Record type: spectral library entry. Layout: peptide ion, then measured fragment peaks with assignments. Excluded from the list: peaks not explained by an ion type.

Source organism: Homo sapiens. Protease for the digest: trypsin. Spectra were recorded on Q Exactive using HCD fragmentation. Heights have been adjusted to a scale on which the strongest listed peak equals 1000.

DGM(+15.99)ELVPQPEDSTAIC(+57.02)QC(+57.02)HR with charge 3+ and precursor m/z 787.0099
-----
	101.071 | 79 (immonium Q)
	110.071 | 133 (immonium H)
	175.119 | 215 (y1)
	198.124 | 145 (int(PQ-CO))
	199.108 | 33 (int(PE-CO))
	226.119 | 574 (int(PQ))
	227.102 | 92 (int(PE))
	243.133 | 37 (int(EL))
	277.085 | 82 (int(M(+15.99)E))
	302.080 | 117 (b3-H2O)
	312.178 | 36 (y2)
	320.091 | 217 (b3)
	334.107 | 63 (int(GM(+15.99)E))
	342.129 | 95 (int(PED))
	390.169 | 93 (int(M(+15.99)EL))
	431.122 | 112 (b4-H2O)
	449.133 | 311 (b4)
	472.210 | 62 (y3)
	498.221 | 115 (b5-CH4SO)
	534.222 | 93 (a5)
	544.205 | 115 (b5-H2O)
	562.216 | 249 (b5)
	567.242 | 38 (int(PQPED))
	597.288 | 169 (b6-CH4SO)
	600.265 | 36 (y4)
	661.282 | 115 (b6)
	737.312 | 1000 (y12++)
	760.295 | 202 (y5)
	792.338 | 117 (y13-H2O++)
	792.834 | 169 (y13-NH3++)
	840.859 | 33 (y14-H2O++)
	849.868 | 799 (y14++)
	873.380 | 184 (y6)
	899.402 | 249 (y15++)
	944.411 | 135 (y7)
	1045.464 | 70 (y8)
	1132.493 | 203 (y9)
	1247.521 | 129 (y10)
	1473.618 | 884 (y12)
-----
Confidence: secure, 99%